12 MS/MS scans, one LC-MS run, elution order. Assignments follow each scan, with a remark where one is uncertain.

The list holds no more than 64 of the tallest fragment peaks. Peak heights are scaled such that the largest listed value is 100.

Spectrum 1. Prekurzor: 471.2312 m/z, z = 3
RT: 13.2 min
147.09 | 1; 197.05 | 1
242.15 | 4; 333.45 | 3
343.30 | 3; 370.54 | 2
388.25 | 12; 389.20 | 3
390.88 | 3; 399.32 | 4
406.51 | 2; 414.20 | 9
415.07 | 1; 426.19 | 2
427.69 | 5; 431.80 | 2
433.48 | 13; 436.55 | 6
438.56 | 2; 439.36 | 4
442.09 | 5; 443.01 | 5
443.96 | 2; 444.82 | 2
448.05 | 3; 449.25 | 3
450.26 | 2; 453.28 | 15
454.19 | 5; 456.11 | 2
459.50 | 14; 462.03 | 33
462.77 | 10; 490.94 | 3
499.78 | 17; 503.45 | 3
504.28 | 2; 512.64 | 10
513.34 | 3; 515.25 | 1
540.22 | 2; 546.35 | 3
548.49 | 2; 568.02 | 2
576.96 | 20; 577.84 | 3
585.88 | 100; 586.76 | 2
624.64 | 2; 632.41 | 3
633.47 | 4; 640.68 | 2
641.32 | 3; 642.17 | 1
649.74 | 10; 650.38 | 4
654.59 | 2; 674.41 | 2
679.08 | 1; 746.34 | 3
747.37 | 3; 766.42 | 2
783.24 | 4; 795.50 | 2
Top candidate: LKGDN[Deamidated]HDQDAGIK, possible, 50%; LKGDNHDQ[Deamidated]DAGIK, possible, 45%
These differ only in where the modification sits.
Observed mass: 1410.672 Da
Explained peaks for the leading candidate: 388.25 y(4) | 389.20 y(4) iso1 | 414.20 b(4) | 415.07 b(4) iso1 | 433.48 y(8)-18^2+ or y(12)^3+ | 499.78 y(9)^2+ | 512.64 b(9)^2+ | 576.96 b(11)^2+ or y(11)-18^2+ | 585.88 y(11)^2+ | 633.47 b(12)^2+ | 649.74 y(12)^2+ | 746.34 y(7)

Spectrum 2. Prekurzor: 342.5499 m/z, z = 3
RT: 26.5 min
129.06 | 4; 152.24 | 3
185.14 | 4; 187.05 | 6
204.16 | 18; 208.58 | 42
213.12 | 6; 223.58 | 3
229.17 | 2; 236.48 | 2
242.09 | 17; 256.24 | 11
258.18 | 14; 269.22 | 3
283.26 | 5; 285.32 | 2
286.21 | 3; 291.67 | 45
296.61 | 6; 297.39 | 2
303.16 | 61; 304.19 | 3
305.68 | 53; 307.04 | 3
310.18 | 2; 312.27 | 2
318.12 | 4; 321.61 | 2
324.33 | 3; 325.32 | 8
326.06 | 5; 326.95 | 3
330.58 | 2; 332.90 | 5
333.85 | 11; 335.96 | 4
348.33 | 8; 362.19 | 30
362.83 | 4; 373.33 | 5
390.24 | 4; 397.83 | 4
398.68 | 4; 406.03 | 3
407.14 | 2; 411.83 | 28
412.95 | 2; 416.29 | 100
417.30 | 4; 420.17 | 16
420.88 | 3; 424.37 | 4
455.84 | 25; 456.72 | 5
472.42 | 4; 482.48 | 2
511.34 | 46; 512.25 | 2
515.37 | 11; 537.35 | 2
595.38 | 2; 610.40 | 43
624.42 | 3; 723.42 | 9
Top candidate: GQ[Deamidated]KPVVLVGK, probable, 95%
Monoisotopic mass: 1024.6281 Da; Share of listed intensity explained: 67%; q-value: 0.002; Observed mass: 1024.628 Da; Order taken from the database: G1-Q2, K3-V5, G9-K10
Explained peaks: 187.05 b(2) | 204.16 y(2) | 208.58 y(4)^2+ | 256.24 b(5)^2+ | 258.18 y(5)^2+ | 286.21 y(3)-17 | 303.16 y(3) | 305.68 b(6)^2+ | 362.19 b(7)^2+ | 411.83 b(8)^2+ | 416.29 y(4) | 417.30 y(4) iso1 | 420.17 y(8)^2+ | 511.34 b(5) | 512.25 b(5) iso1 | 515.37 y(5) | 610.40 b(6) | 723.42 b(7)

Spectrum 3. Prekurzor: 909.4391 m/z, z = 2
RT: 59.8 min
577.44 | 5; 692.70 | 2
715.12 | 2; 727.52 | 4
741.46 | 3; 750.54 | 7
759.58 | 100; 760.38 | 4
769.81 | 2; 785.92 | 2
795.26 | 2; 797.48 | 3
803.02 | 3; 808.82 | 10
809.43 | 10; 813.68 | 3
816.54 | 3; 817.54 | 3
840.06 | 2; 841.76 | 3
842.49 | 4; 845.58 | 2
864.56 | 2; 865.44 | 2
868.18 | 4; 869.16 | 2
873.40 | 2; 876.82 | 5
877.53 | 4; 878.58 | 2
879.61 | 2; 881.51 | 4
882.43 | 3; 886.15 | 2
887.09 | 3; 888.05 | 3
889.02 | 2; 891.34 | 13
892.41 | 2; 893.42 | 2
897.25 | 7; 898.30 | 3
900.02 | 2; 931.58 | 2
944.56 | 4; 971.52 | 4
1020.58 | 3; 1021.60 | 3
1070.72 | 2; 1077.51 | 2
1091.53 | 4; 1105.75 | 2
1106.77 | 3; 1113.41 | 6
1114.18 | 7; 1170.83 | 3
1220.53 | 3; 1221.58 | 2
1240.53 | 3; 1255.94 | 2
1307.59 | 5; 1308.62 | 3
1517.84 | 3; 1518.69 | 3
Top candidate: AEVPLSEM[Oxidation]FGYSTTLR at M+1, confident, 99%
Monoisotopic mass: 1815.8713 Da; Share of listed intensity explained: 47%; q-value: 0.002; Observed mass: 1816.864 Da (M+1 peak); Order taken from the database: A1-E2, P4-L5, S6-E7, S12-R16
Explained peaks: 577.44 y(5) | 759.58 y(13)^2+ | 797.48 y(7) | 808.82 y(14)^2+ | 944.56 y(8) | 1020.58 b(9) | 1077.51 b(10) | 1091.53 y(9) | 1240.53 b(11) | 1307.59 y(11) | 1308.62 y(11) iso1 | 1517.84 y(13) | 1518.69 y(13) iso1

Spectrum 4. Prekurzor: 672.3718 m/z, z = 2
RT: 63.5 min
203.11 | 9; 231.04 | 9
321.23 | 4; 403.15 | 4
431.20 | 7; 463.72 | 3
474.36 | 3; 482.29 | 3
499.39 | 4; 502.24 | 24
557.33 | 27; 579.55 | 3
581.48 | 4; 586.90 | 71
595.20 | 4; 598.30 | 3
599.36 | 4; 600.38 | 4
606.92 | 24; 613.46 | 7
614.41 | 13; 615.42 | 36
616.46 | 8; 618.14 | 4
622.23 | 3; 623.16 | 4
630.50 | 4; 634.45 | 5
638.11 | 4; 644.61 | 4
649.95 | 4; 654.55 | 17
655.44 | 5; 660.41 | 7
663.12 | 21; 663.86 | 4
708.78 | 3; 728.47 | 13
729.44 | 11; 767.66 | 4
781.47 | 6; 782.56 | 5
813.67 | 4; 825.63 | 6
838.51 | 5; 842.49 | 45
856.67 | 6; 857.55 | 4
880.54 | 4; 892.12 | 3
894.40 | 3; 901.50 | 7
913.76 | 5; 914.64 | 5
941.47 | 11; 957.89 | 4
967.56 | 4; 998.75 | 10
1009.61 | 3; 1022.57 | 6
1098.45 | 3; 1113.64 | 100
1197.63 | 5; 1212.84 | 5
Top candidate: MVN[Deamidated]GVNILANAVK, confident, 99%
Monoisotopic mass: 1342.7279 Da; Share of listed intensity explained: 56%; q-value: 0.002; Observed mass: 1342.729 Da; Order taken from the database: L8-A9, N10-A11
Explained peaks: 203.11 a(2) | 231.04 b(2) | 403.15 b(4) | 431.20 y(4) | 474.36 a(5) | 502.24 b(5) or y(5) | 557.33 y(11)^2+ | 606.92 y(12)^2+ | 615.42 y(6) | 616.46 y(6) iso1 | 663.12 precursor-18^2+ | 728.47 y(7) | 842.49 y(8) | 941.47 y(9) | 998.75 y(10) | 1009.61 b(10)-18 | 1098.45 b(11) | 1113.64 y(11) | 1197.63 b(12) | 1212.84 y(12)

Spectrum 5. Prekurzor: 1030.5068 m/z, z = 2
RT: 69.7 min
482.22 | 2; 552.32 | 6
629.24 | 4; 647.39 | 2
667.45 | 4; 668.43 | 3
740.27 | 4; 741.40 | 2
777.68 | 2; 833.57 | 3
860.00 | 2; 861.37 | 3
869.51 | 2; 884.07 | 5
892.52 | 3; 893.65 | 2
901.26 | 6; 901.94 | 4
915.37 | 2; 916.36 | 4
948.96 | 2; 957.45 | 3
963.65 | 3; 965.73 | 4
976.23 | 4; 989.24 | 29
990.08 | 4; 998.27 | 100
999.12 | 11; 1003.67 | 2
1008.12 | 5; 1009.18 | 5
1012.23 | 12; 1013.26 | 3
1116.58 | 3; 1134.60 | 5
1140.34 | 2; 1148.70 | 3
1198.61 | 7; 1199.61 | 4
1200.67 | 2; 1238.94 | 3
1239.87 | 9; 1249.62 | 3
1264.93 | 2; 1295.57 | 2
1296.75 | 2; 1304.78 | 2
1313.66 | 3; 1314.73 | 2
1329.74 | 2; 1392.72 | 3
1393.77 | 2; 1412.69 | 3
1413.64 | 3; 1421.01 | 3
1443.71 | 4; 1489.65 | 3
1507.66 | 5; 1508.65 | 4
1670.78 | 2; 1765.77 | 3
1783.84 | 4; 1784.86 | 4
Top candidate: EVTLGFVDLM[Oxidation]RDDYIEK at M+1, confident, 99%
Monoisotopic mass: 2057.9980 Da; Share of listed intensity explained: 20%; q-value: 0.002; Observed mass: 2058.999 Da (M+1 peak); Order taken from the database: E1-F6, L9-D12, E16-K17
Explained peaks: 482.22 b(5)-18 | 552.32 y(4) | 647.39 b(6) | 667.45 y(5) | 861.37 b(8) | 1198.61 y(9) | 1199.61 y(9) iso1 | 1295.57 y(10)-18 | 1296.75 y(10)-18 iso1 | 1313.66 y(10) | 1314.73 y(10) iso1 | 1392.72 b(12) | 1393.77 b(12) iso1 | 1412.69 y(11) | 1489.65 b(13)-18 | 1507.66 b(13) | 1508.65 b(13) iso1 | 1670.78 b(14) | 1765.77 b(15)-18 | 1783.84 b(15) | 1784.86 b(15) iso1

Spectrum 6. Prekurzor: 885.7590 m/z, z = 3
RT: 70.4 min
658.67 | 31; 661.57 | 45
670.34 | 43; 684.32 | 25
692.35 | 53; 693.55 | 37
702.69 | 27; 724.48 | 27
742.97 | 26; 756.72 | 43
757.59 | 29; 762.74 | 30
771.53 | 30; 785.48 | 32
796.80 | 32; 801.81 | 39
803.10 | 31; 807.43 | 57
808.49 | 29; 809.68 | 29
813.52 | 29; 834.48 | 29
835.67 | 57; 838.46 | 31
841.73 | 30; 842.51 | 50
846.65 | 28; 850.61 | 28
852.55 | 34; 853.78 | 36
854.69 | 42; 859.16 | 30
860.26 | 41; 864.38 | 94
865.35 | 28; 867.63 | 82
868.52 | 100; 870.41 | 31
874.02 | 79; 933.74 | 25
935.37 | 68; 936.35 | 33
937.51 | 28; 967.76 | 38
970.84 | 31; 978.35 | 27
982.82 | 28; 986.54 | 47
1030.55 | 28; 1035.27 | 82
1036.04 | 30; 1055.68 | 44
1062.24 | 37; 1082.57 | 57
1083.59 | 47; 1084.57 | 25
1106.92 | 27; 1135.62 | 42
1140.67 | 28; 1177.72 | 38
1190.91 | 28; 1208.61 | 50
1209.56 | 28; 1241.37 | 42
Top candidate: SGAVAQGLSAIN[Deamidated]TYIGSEQDPADYAR, likely, 80%
Observed mass: 2654.255 Da
Explained peaks: 684.32 b(8) | 692.35 y(6) | 724.48 b(15)^2+ | 742.97 y(13)^2+ | 771.53 b(9) | 796.80 b(17)^2+ | 807.43 y(7) | 808.49 y(7) iso1 | 842.51 b(10) | 935.37 y(8) | 936.35 y(8) iso1 | 982.82 b(20)^2+ | 986.54 y(18)^2+ | 1135.62 y(21)^2+ | 1208.61 y(11) | 1209.56 y(11) iso1 | 1241.37 b(25)^2+

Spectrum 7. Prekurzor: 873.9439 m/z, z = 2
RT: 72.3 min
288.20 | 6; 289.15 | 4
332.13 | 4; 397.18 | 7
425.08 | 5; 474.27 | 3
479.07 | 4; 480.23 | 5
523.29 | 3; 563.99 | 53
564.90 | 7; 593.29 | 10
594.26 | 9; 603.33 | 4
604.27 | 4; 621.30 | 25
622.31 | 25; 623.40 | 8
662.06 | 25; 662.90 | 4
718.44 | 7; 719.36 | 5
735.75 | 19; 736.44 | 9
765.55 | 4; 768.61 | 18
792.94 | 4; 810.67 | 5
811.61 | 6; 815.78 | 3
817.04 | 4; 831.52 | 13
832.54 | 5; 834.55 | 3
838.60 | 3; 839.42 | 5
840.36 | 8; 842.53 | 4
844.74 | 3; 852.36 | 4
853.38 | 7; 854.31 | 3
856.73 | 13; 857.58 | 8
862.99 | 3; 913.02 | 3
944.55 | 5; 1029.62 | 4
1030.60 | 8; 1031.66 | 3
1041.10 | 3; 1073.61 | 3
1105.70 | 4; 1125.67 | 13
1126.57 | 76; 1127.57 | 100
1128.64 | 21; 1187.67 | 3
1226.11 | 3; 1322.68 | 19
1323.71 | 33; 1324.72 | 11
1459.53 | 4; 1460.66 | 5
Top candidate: GGYFPVPPVDSLN[Deamidated]DIR, possible, 40%
Observed mass: 1745.873 Da
Explained peaks: 288.20 y(2) | 397.18 a(4) | 425.08 b(4) | 563.99 y(10)^2+ | 593.29 a(6) | 603.33 b(6)-18 | 621.30 b(6) | 662.06 y(12)^2+ | 735.75 y(13)^2+ | 817.04 y(14)^2+ | 1126.57 y(10) | 1322.68 y(12) | 1459.53 b(14)

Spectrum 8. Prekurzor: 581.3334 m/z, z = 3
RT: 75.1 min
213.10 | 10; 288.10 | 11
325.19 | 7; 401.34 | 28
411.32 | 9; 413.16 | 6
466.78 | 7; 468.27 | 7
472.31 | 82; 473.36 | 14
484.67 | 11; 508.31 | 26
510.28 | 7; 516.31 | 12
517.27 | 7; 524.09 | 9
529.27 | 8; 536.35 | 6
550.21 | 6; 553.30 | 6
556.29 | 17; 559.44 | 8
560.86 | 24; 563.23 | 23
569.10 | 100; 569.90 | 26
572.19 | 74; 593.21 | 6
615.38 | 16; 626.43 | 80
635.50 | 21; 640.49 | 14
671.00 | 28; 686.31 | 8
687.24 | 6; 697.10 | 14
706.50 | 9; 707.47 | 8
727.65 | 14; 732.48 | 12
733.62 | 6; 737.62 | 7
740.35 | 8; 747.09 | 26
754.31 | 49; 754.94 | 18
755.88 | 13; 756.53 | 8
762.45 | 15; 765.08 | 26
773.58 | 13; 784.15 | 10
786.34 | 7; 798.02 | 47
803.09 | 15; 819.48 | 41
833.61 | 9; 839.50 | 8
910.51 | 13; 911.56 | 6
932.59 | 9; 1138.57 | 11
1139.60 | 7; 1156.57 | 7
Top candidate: VLVDEPSVESTIAILR at M+1, confident, 99%
Monoisotopic mass: 1739.9669 Da; Share of listed intensity explained: 38%; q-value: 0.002; Observed mass: 1740.978 Da (M+1 peak); Order taken from the database: V1-L2, V3-E5, P6-S7
Explained peaks: 213.10 b(2) | 288.10 y(2) | 401.34 y(3) | 411.32 b(8)-18^2+ | 472.31 y(4) | 473.36 y(4) iso1 | 484.67 b(9)^2+ | 556.29 b(5) | 593.21 y(11)^2+ | 626.43 b(12)-18^2+ | 635.50 b(12)^2+ | 671.00 b(13)^2+ | 686.31 y(6) | 706.50 y(13)-18^2+ | 727.65 b(14)^2+ | 740.35 b(7) | 765.08 y(14)^2+ | 773.58 y(7) | 784.15 b(15)^2+ | 839.50 b(8) | 1138.57 b(11)-18 | 1139.60 b(11)-18 iso1 | 1156.57 b(11)

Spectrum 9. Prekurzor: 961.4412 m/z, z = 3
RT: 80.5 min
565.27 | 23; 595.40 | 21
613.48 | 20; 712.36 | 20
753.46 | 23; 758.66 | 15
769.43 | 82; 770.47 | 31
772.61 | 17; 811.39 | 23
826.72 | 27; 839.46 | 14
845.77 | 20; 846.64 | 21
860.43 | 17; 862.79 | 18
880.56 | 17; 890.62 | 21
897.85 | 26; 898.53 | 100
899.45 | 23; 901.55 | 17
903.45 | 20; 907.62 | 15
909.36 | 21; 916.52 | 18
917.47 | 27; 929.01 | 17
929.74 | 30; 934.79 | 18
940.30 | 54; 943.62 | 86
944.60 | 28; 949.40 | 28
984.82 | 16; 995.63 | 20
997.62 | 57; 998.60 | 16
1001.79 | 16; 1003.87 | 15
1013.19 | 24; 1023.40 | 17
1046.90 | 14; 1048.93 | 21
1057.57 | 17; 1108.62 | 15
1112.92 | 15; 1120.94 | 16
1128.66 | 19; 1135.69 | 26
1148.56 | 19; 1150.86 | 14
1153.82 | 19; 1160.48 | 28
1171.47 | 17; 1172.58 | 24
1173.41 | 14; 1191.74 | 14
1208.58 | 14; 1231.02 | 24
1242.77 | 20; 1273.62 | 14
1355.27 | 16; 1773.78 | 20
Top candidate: EGVITVEEGSGLEN[Deamidated]ELEVVEGM[Oxidation]QFDR, likely, 75%
Observed mass: 2881.302 Da
Explained peaks: 565.27 y(4) | 613.48 y(10)^2+ | 712.36 y(5) | 769.43 y(6) | 770.47 y(6) iso1 | 839.46 b(8)-18 | 880.56 y(7)-18 | 898.53 y(7) | 899.45 y(7) iso1 | 934.79 b(18)-18^2+ | 943.62 b(18)^2+ | 997.62 y(8) | 998.60 y(8) iso1 | 1057.57 b(20)^2+ | 1150.86 b(22)-18^2+ | 1208.58 y(10)-17 | 1242.77 y(22)^2+

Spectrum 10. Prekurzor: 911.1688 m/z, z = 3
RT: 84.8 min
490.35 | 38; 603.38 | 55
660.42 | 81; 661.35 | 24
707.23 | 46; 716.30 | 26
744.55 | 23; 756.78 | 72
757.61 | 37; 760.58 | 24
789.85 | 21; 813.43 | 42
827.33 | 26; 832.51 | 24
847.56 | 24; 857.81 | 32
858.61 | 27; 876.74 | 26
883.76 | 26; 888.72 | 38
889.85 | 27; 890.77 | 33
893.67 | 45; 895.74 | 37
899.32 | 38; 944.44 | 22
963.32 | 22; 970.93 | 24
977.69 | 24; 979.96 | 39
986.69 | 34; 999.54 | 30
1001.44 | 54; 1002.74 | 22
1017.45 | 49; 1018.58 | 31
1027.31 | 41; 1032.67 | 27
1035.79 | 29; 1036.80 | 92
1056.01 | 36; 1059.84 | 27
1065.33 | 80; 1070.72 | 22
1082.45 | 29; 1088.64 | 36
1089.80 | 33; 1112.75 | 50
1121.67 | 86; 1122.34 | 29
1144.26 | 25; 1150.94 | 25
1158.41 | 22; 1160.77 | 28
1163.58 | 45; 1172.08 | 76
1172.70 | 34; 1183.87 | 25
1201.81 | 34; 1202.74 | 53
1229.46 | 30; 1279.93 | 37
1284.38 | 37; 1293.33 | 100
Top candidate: KAM[Oxidation]LEDIAILTGGTVIAEEVGLTLEK at M+1, probable, 90%
Monoisotopic mass: 2729.4772 Da; Share of listed intensity explained: 28%; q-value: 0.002; Observed mass: 2730.485 Da (M+1 peak); Order taken from the database: K1-I9, L10-T14, L24-K26
Explained peaks: 490.35 y(4) | 603.38 y(5) | 660.42 y(6) | 661.35 y(6) iso1 | 716.30 b(14)^2+ | 857.81 b(17)^2+ | 888.72 y(8) | 889.85 y(8) iso1 | 977.69 b(19)-18^2+ | 986.69 b(19)^2+ | 1001.44 b(9) | 1017.45 y(9) | 1018.58 y(9) iso1 | 1088.64 y(10) | 1172.08 b(23)^2+ | 1183.87 y(23)-18^2+ or y(11)-18 | 1201.81 y(11)

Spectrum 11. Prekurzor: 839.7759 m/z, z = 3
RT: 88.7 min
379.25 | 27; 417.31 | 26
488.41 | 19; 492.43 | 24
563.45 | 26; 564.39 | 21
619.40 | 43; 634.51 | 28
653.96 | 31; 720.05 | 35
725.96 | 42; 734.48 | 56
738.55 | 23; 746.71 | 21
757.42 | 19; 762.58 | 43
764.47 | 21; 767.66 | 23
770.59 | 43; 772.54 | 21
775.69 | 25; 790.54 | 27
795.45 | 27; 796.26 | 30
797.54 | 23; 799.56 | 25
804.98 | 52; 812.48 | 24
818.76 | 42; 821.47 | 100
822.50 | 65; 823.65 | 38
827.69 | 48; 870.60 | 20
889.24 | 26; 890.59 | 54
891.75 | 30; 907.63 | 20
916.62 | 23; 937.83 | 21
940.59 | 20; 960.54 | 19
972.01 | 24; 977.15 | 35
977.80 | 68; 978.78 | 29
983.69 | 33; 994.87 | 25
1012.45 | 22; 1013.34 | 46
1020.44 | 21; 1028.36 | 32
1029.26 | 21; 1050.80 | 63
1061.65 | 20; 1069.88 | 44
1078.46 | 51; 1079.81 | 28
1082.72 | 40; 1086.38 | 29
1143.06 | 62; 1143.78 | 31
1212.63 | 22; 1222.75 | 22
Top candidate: VLGMGDILALVEQVTSGVDMAAAQK at M+1, probable, 90%
Monoisotopic mass: 2515.3026 Da; Share of listed intensity explained: 27%; Observed mass: 2516.306 Da (M+1 peak); Order taken from the database: V1-L8, E12-V14, G17-V18, A23-K25
Explained peaks: 417.31 y(4) | 488.41 y(5) | 619.40 y(6) | 720.05 b(14)^2+ | 734.48 y(7) | 767.66 y(15)^2+ | 770.59 b(15)^2+ | 799.56 b(8) | 870.60 b(9) | 890.59 y(9) | 891.75 y(9) iso1 | 940.59 b(19)-18^2+ | 960.54 y(10)-17 | 983.69 b(10) | 1050.80 b(21)^2+ | 1082.72 b(11) | 1086.38 b(22)^2+

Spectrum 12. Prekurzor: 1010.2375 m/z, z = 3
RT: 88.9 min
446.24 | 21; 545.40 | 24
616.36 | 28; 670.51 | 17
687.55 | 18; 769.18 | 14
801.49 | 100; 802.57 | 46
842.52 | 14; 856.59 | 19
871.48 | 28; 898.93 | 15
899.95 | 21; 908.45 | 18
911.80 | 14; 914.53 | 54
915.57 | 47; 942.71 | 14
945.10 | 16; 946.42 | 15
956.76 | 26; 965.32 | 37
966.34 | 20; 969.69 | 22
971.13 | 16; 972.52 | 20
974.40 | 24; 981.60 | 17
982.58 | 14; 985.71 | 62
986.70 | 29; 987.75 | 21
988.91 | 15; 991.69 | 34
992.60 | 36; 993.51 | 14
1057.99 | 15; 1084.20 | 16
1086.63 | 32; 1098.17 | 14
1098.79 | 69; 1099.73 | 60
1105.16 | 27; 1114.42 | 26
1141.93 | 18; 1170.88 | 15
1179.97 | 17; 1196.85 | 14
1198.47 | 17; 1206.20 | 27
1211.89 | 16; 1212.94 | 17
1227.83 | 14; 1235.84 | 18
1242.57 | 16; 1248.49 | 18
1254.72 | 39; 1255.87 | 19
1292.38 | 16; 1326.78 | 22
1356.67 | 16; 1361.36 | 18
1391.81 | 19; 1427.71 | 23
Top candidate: KISDIISVIDGIAFQTN[Deamidated]ILALNAAVEAAR at M+1, likely, 65%; KISDIISVIDGIAFQTNILALNAAVEAAR at M+2, unlikely, 10%; KISDIISVIDGIAFQTNILALN[Deamidated]AAVEAAR at M+1, unlikely, 10%
The extra dalton could be deamidation or an isotope peak.
Observed mass: 3027.691 Da (M+1 peak)
Explained peaks for the leading candidate: 446.24 y(4) | 545.40 y(5) | 616.36 y(6) | 670.51 b(6) | 687.55 y(7) | 801.49 y(8) | 802.57 y(8) iso1 | 842.52 b(16)-18^2+ | 856.59 b(8) | 914.53 y(9) | 956.76 b(18)-18^2+ | 965.32 b(18)^2+ | 969.69 b(9) | 972.52 y(19)^2+ | 985.71 y(10) | 986.70 y(10) iso1 | 1057.99 b(20)^2+ | 1086.63 y(21)^2+ | 1098.79 y(11) | 1099.73 y(11) iso1 | 1105.16 b(21)-18^2+ | 1114.42 b(21)^2+ | 1179.97 y(23)^2+ | 1211.89 y(12) | 1242.57 b(24)^2+ | 1254.72 b(12) | 1255.87 b(12) iso1 | 1326.78 y(13) | 1391.81 b(27)^2+ | 1427.71 y(14) or b(28)^2+

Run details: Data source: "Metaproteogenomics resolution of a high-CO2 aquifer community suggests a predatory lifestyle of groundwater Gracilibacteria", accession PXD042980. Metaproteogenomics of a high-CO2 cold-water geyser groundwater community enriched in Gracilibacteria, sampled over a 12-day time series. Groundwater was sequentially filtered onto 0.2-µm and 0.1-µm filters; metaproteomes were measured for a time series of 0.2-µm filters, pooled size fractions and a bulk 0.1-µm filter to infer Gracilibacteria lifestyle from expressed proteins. Filter protein extraction (SDS, sonication, TCA precipitation), SDS-PAGE with ten gel slices per lane, in-gel trypsin digestion; C18 nanoLC (82 min gradient) on LTQ Orbitrap Elite, CID top 20 DDA. Sample details: organism: groundwater microbial community; material: filtered groundwater biomass; setting: high-CO2 cold-water geyser groundwater; extract: SDS protein extract, in-gel tryptic digest. Proteins were digested with trypsin. Peptides were fragmented with CID and the spectra were recorded on LTQ Orbitrap Elite. Fragment m/z values are accurate only to about 0.5.